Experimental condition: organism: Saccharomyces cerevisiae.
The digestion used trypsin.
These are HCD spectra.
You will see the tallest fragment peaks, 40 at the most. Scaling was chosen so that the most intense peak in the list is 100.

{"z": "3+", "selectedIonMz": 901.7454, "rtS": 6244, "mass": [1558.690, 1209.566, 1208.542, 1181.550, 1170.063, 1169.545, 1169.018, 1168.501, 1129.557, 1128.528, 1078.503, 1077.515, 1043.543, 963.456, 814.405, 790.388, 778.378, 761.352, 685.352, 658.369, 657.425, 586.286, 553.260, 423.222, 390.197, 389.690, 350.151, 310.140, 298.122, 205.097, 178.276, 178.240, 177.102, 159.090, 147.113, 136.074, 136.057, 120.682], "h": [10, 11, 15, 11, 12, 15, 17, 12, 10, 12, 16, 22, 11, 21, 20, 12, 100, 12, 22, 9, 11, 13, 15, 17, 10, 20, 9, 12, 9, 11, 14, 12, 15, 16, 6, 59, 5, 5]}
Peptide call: GFYPPDIYVEWQMNGQPQENYK
ID confidence: strong, 90%
PTMs: none | Formula: C125H171N29O37S | Explained intensity: 65% | Bonds covered: 9 of 21
Peak identities:
m/z 136.074: imm. Y
m/z 147.113: y1
m/z 159.090: imm. W
m/z 177.102: a2
m/z 205.097: b2
m/z 310.140: internal-PPD
m/z 350.151: b3-H2O
m/z 389.690: y6++
m/z 423.222: internal-PPDI
m/z 553.260: y4
m/z 586.286: internal-PPDIY
m/z 685.352: internal-PPDIYV
m/z 761.352: y6-NH3
m/z 778.378: y6
m/z 790.388: b7
m/z 963.456: y8
m/z 1077.515: y9
m/z 1181.550: b10
m/z 1208.542: y10